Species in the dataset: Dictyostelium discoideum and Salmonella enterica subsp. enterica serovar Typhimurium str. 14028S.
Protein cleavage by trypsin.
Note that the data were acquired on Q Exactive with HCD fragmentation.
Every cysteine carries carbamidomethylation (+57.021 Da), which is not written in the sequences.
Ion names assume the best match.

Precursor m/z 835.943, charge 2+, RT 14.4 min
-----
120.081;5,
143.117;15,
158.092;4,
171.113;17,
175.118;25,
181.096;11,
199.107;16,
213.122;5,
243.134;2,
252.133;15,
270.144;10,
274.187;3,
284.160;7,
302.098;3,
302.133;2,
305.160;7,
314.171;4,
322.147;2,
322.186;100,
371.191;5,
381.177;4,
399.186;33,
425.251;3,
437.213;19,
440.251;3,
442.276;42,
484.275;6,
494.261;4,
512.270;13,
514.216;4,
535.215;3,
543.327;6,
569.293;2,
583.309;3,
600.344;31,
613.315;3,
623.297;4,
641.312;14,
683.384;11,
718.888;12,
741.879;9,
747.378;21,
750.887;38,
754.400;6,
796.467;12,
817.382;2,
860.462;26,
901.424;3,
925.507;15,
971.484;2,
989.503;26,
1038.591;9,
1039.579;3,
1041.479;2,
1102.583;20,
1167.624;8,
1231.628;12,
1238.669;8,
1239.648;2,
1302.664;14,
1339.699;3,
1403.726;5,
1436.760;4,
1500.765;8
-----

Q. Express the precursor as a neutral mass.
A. 1669.871 Da, the result of (m/z minus 1.00728) times 2.

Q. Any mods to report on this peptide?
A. The answer is yes: oxidation on M10.

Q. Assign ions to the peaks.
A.
* 175.12 = y1
* 274.19 = y2
* 442.28 = y4
* 543.33 = y5
* 600.34 = y6
* 747.38 = y7
* 860.46 = y8
* 989.50 = y9
* 1102.58 = y10
* 1231.63 = y11
* 1302.66 = y12
* 1403.73 = y13
* 1500.77 = y14
* 750.89 = y14^2+
* 171.11 = b2
* 440.25 = b5
* 569.29 = b6
* 158.09 = y1-17
* 425.25 = y4-17
* 583.31 = y6-17
* 683.38 = y7-64
* 796.47 = y8-64
* 925.51 = y9-64
* 971.48 = y9-18
* 1038.59 = y10-64
* 1238.67 = y12-64
* 1436.76 = y14-64
* 718.89 = y14-64^2+
* 741.88 = y14-18^2+
* 143.12 = a2
* 181.10 = int(PT-18)
* 199.11 = int(PT)
* 243.13 = int(EL)
* 252.13 = int(PTA-18)
* 270.14 = int(PTA)
* 302.13 = int(TAE)
* 314.17 = int(AEL)
* 399.19 = int(PTAE)
* 512.27 = int(PTAEL)
* 641.31 = int(PTAELE)

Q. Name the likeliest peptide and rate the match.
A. AVPTAELELM(ox)GTPAVR, confident

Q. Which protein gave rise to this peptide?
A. Acyl-CoA dehydrogenase family member 11 (DDB_G0270352, Q55BV1, Dictyostelium discoideum), residues 286 to 301.

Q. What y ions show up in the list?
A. y1, y2, y4, y5, y6, y7, y8, y9, y10, y11, y12, y13 and y14.

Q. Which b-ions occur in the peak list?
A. b2, b5 and b6.